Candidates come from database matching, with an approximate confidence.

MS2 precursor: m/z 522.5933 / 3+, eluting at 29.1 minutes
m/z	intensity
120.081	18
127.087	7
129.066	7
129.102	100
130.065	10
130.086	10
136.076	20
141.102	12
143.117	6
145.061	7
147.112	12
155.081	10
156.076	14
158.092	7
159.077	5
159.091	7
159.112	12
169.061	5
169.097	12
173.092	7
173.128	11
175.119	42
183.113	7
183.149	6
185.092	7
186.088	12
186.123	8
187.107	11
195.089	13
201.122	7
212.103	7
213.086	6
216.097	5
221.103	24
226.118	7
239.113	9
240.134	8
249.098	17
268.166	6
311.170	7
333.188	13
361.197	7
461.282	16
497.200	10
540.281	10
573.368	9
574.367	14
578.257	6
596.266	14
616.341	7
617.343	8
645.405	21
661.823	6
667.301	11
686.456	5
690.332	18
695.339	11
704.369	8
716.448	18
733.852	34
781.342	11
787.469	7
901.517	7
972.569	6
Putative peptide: VSGQDVERGTFSQR [90%]
Mass error: -0.8 ppm
Intensity explained: 24%
Cleavages seen: 6 of 13
Stretches of unproven order: Q4-D5, V6-R8, G9-Q13
Labelled peaks: y1 = 175.119, y6 = 695.339, y9++ = 540.281, y11++ = 661.823, y12++ = 690.332, y13++ = 733.852, b2 = 187.107, y1-NH3 = 158.092, b2-H2O = 169.097, b3-H2O = 226.118, a2 = 159.112, Imm-F = 120.081

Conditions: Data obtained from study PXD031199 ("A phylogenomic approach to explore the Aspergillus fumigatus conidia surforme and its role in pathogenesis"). Sample conditions: material: conidial surface peptides (trypsin shaving); medium: potato dextrose agar. Digestion enzyme: trypsin. The peptides were measured on Q Exactive HF.